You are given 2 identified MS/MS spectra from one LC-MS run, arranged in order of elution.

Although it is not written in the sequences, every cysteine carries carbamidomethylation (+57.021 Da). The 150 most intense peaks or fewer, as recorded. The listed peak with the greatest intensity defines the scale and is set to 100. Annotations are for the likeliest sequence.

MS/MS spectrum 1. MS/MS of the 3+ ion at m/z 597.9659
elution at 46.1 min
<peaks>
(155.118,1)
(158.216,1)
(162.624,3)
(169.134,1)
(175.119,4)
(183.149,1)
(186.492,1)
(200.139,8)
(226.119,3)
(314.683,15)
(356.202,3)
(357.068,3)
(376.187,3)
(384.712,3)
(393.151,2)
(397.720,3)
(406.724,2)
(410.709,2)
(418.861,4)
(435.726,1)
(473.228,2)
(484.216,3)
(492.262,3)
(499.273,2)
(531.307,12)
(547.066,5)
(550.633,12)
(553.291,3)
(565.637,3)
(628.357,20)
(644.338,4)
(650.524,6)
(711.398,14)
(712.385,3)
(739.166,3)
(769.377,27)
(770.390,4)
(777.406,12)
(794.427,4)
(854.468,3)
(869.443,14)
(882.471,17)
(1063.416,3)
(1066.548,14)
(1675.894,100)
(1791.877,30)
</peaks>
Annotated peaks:
m/z 175.119: y1+
m/z 531.307: y4+
m/z 628.357: y5+
m/z 314.683: y5++
m/z 769.377: b7+
m/z 882.471: b8+
m/z 492.262: b9++
m/z 711.398: y6-H3PO4+
m/z 356.202: y6-H3PO4++
m/z 406.724: y7-H3PO4++
m/z 376.187: b7-H2O++
m/z 1066.548: b10-H3PO4+
m/z 854.468: a8+
m/z 1791.877: parent+
Assignment: RPEIESGITT[+79.9663]PPKMR 90%

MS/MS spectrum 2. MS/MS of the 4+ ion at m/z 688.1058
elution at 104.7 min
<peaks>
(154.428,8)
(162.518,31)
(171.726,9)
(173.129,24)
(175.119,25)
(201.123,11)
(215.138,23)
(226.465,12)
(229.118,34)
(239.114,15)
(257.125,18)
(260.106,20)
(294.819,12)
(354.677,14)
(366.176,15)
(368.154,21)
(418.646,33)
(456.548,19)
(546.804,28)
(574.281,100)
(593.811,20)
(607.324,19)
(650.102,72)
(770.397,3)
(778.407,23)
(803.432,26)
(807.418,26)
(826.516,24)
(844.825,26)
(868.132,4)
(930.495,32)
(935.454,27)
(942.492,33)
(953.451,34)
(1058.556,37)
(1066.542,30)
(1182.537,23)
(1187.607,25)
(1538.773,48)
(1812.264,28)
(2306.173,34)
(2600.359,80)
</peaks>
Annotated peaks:
m/z 175.119: y1+
m/z 930.495: y7+
m/z 1058.556: y8+
m/z 593.811: y9++
m/z 778.407: y12++
m/z 942.492: y15++
m/z 260.106: b2+
m/z 953.451: b8+
m/z 1066.542: b9+
m/z 1538.773: y12-NH3+
m/z 2600.359: y21-H2O+
m/z 935.454: b8-H2O+
m/z 366.176: int LDH
Assignment: MQLDHIQSLQQQLQQQLEEQKR 90%

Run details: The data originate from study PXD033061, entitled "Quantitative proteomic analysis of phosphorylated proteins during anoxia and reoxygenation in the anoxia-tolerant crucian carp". Sample origin: Carassius carassius. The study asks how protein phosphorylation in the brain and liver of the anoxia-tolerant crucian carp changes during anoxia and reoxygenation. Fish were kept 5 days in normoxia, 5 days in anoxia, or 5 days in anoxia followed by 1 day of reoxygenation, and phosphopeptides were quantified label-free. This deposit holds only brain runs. Experimental condition: material: brain; extract: phosphopeptides (TiO2 enrichment). The protein sample was treated with trypsin for digestion. The instrument was Q Exactive.